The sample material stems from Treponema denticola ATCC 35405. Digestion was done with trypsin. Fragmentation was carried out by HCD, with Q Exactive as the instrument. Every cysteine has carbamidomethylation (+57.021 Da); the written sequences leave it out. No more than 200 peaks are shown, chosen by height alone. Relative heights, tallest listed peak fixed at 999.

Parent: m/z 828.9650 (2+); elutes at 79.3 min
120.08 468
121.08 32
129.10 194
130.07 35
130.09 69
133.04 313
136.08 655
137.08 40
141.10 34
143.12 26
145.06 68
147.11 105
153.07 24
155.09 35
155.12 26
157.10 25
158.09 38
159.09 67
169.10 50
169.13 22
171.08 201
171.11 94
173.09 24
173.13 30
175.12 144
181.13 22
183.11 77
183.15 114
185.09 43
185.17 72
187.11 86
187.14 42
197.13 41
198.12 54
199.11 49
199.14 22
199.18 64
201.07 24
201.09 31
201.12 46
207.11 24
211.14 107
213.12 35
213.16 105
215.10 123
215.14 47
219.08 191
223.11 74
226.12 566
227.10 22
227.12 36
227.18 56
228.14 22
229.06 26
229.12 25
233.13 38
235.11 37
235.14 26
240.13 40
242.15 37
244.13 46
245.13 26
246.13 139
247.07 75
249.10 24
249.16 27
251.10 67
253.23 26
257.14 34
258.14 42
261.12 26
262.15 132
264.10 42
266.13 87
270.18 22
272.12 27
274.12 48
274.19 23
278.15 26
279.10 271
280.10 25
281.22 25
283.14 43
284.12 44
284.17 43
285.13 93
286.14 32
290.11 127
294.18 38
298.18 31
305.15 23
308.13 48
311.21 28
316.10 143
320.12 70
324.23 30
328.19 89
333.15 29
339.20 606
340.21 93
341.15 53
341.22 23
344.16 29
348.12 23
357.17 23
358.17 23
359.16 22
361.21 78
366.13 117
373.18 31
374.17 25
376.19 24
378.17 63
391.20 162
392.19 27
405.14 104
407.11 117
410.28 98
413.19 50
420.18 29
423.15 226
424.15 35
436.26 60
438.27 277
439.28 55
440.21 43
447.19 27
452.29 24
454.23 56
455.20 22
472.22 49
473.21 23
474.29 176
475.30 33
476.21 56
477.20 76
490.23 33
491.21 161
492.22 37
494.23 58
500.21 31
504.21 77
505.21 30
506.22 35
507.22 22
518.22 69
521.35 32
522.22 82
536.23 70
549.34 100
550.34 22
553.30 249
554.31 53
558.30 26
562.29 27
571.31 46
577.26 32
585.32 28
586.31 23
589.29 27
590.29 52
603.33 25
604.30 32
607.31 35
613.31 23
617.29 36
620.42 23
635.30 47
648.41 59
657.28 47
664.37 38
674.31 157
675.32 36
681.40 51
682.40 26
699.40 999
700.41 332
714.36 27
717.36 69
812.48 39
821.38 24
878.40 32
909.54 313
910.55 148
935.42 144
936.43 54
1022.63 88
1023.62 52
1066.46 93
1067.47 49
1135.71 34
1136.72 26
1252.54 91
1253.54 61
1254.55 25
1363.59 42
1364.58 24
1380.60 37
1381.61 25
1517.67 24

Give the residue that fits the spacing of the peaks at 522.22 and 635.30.
Taking the difference yields 113.08, in agreement with leucine or isoleucine (L/I), residue mass 113.08.

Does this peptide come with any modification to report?
None.

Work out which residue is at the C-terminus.
K, lysine.

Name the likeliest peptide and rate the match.
GSYDVLLPIPQLVDK
P(correct): 0.99
Alternative assignments: -

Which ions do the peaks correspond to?
ion	m/z
y1-H2O	129.10
y1-NH3	130.09
imm(Y)	136.08
imm(Y) isotope	137.08
b2	145.06
y1	147.11
y2-H2O	244.13
b3-H2O	290.11
b3	308.13
internal-LLP	324.23
internal-DVL	328.19
internal-IPQ	339.20
internal-IPQ isotope	340.21
internal-QLV	341.22
internal-SYD-H2O	348.12
y3	361.21
internal-SYD	366.13
internal-YDV	378.17
b4-H2O	405.14
b4	423.15
internal-PIPQ	436.26
internal-PQLV	438.27
internal-PQLV isotope	439.28
internal-IPQL	452.29
y4	474.29
y4 isotope	475.30
a5	494.23
b5-H2O	504.21
b5-H2O isotope	505.21
b5	522.22
internal-PIPQL	549.34
internal-PIPQL isotope	550.34
internal-PQLVD	553.30
a6	607.31
b6-H2O	617.29
b6	635.30
internal-PIPQLV	648.41
y6-H2O	681.40
y6-H2O isotope	682.40
y6	699.40
y6 isotope	700.41
y8	909.54
y8 isotope	910.55
y9	1022.63
y9 isotope	1023.62
y10	1135.71
y10 isotope	1136.72

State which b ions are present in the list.
b2, b3, b4, b5 and b6.

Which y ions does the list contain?
y1, y3, y4, y6, y8, y9 and y10.

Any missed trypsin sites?
Missed cleavages: none.